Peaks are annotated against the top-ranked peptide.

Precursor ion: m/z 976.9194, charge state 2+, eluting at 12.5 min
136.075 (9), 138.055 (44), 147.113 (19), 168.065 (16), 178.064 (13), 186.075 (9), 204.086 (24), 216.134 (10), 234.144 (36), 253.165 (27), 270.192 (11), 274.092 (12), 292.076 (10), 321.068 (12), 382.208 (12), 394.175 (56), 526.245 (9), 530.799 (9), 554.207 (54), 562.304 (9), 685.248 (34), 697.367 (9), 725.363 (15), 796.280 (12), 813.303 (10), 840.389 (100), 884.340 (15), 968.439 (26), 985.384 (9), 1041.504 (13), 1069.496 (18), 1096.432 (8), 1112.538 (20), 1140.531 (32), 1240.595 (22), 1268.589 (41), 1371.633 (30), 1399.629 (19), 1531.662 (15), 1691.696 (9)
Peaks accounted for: imm(Y) 136.075 | y1 147.113 | y2-H2O 216.134 | y2 234.144 | b2-NH3 253.165 | b2 270.192 | int MC[Carbamidomethyl] 292.076 | int C[Carbamidomethyl]C[Carbamidomethyl] 321.068 | b3-NH3 382.208 | y3 394.175 | b8-H2O²⁺ 526.245 | y4 554.207 | y5 685.248 | a5 697.367 | b5 725.363 | y6-NH3 796.280 | y6 813.303 | b6 840.389 | y7 884.340 | b7 968.439 | y8 985.384 | a8 1041.504 | b8 1069.496 | a9 1112.538 | b9 1140.531 | a10 1240.595 | b10 1268.589 | a11 1371.633 | b11 1399.629
Candidate: LREYYDQTAQMC[Carbamidomethyl]C[Carbamidomethyl]SK - confident, 99%
PTMs: carbamidomethylation on C12 and carbamidomethylation on C13
Cleavages seen: 11 of 14
Source protein: Tumor necrosis factor receptor superfamily member 1B (TNFRSF1B, P20333)
Position in protein: 42-56
Measured neutral mass: 1951.824 Da
Stretches of unproven order: L1-R2, E3-Y5

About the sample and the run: The sample derives from Homo sapiens. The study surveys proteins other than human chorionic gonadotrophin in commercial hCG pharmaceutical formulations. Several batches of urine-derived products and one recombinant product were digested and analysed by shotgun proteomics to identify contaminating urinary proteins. Proteins were cut into peptides with trypsin. Fragmentation by HCD; spectra measured on Q Exactive.